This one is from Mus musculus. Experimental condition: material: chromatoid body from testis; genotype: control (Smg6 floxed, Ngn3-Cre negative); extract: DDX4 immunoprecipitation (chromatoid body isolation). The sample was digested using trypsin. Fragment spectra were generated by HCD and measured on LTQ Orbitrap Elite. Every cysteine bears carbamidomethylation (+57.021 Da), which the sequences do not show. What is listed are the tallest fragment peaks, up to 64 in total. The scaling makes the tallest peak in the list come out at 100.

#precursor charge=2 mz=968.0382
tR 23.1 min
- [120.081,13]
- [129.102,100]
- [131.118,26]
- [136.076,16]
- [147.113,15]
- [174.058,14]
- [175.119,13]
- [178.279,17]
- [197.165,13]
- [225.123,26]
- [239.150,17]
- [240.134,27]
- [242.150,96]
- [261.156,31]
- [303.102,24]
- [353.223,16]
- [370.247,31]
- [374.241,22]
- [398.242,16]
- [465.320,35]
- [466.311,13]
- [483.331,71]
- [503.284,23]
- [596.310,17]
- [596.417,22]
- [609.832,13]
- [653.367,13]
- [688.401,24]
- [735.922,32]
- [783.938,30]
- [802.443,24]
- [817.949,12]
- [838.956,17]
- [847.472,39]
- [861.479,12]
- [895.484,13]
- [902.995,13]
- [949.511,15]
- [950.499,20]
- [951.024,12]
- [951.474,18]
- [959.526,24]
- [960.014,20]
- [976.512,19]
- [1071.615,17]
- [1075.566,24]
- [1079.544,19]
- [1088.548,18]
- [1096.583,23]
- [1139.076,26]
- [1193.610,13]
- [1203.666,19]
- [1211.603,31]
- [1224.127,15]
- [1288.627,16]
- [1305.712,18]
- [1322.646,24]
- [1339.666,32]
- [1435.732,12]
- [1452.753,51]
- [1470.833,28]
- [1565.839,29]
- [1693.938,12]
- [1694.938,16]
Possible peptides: {"IQKLLQDFFNGKELNK": "99%"}
Elemental formula: C89H143N23O25
Theoretical neutral mass: 1934.0625 Da
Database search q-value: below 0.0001
Fragment ions: [(120.081, "immonium F"), (129.102, "y1-H2O+"), (147.113, "y1+"), (225.123, "b2-NH3+"), (242.150, "b2+"), (261.156, "y2+"), (353.223, "b3-NH3+"), (370.247, "b3+"), (374.241, "y3+"), (465.320, "b4-H2O+"), (483.331, "b4+"), (503.284, "y4+"), (596.417, "b5+"), (688.401, "y6+"), (802.443, "y7+"), (838.956, "y14-NH3++"), (847.472, "y14++"), (902.995, "y15-NH3++"), (949.511, "y8+"), (959.526, "parent-NH3++"), (1079.544, "y9-NH3+"), (1096.583, "y9+"), (1193.610, "y10-H2O+"), (1211.603, "y10+"), (1322.646, "y11-NH3+"), (1339.666, "y11+"), (1435.732, "y12-NH3+"), (1452.753, "y12+"), (1565.839, "y13+"), (1693.938, "y14+"), (1694.938, "y14+ iso1")]